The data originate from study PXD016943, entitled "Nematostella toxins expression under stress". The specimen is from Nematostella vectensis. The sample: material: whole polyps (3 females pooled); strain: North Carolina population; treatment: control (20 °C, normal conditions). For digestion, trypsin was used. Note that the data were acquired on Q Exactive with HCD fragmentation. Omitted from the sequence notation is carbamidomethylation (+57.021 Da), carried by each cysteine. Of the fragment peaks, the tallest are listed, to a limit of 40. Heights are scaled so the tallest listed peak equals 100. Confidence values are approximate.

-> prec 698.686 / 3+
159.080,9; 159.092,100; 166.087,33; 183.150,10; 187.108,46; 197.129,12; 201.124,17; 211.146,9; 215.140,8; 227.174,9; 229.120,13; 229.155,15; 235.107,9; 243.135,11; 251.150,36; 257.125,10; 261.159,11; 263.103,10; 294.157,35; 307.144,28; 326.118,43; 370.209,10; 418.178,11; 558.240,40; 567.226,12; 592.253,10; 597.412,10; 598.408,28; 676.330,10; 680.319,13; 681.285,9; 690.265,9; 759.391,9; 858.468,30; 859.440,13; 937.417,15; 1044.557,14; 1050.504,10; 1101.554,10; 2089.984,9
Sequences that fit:
- TTAKDLEVWIEQLMECK [fairly high]
Chemical formula: C91H148N22O30S2
Calculated monoisotopic mass: 2093.0173 Da
Matched intensity: 32%
Backbone bonds with an ion: 7 of 16
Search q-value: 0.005
Source protein: Serine/threonine-protein phosphatase (NEMVEDRAFT_v1g195622, A7T2Q5)
Taxon: Nematostella vectensis
Precursor neutral mass: 2093.036 Da
Residues whose order the peaks leave open: T1-E7, E11-Q12, M14-E15, C16-K17
Fragment ions:
159.080,9 <unknown>; 159.092,100 <Imm-W>; 166.087,33 <unknown>; 183.150,10 <unknown>; 187.108,46 <unknown>; 197.129,12 <unknown>; 201.124,17 <unknown>; 211.146,9 <unknown>; 215.140,8 <unknown>; 227.174,9 <unknown>; 229.120,13 <unknown>; 229.155,15 <unknown>; 235.107,9 <unknown>; 243.135,11 <unknown>; 251.150,36 <unknown>; 257.125,10 <unknown>; 261.159,11 <unknown>; 263.103,10 <unknown>; 294.157,35 <unknown>; 307.144,28 <y2>; 326.118,43 <unknown>; 370.209,10 <unknown>; 418.178,11 <y3-H2O>; 558.240,40 <unknown>; 567.226,12 <y4>; 592.253,10 <unknown>; 597.412,10 <unknown>; 598.408,28 <unknown>; 676.330,10 <unknown>; 680.319,13 <y5>; 681.285,9 <unknown>; 690.265,9 <unknown>; 759.391,9 <b7>; 858.468,30 <b8>; 859.440,13 <unknown>; 937.417,15 <y7>; 1044.557,14 <b9>; 1050.504,10 <y8>; 1101.554,10 <unknown>; 2089.984,9 <unknown>